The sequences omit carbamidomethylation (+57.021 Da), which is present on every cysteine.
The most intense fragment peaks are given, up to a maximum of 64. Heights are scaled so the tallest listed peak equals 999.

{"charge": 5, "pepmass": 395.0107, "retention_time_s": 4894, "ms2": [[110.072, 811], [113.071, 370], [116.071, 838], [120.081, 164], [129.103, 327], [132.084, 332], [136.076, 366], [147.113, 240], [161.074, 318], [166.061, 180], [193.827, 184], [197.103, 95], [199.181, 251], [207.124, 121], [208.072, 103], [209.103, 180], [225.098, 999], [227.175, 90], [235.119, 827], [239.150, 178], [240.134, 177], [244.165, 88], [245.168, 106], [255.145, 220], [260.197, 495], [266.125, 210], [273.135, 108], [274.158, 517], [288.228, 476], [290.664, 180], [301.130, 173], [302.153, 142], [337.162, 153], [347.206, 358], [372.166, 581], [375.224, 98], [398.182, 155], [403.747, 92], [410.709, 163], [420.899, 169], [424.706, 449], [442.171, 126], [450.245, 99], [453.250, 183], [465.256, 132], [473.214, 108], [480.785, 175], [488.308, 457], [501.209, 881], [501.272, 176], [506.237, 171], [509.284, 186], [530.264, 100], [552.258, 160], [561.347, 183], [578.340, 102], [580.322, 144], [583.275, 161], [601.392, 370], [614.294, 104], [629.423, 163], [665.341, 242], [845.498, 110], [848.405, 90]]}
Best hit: SHFELPHYPGLLAHQKP
Posterior probability: 0.99
Mods: none; Error: +0.4 ppm; Organism: Homo sapiens; Order not fixed by the main ion series: S1-H2, P9-G10, H14-Q15
Assigned peaks:
mz,ion
116.07,y1
244.17,y2
509.28,y4
255.15,y4++
580.32,y5
290.66,y5++
347.21,y6++
403.75,y7++
480.79,y9++
420.90,y11+++
453.25,y12+++
225.10,b2
372.17,b3
501.21,b4
614.29,b5
848.41,b7
424.71,b7++
506.24,b8++
583.28,b10++
197.10,a2
473.21,a4
199.18,int. LL-CO
207.12,int. PH-CO
209.10,int. AH
227.18,int. LL
235.12,int. PH
266.13,int. HQ
273.14,int. HY-CO
301.13,int. HY
337.16,int. AHQ
398.18,int. PHY
450.25,int. LAHQ
465.26,int. AHQK
552.26,int. PHYPG
665.34,int. PHYPGL
110.07,imm. H
120.08,imm. F
136.08,imm. Y

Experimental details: The biological material was derived from Homo sapiens. The sample: material: saliva; clinical group: healthy; fraction: 2. The technique used to fragment the peptides was HCD.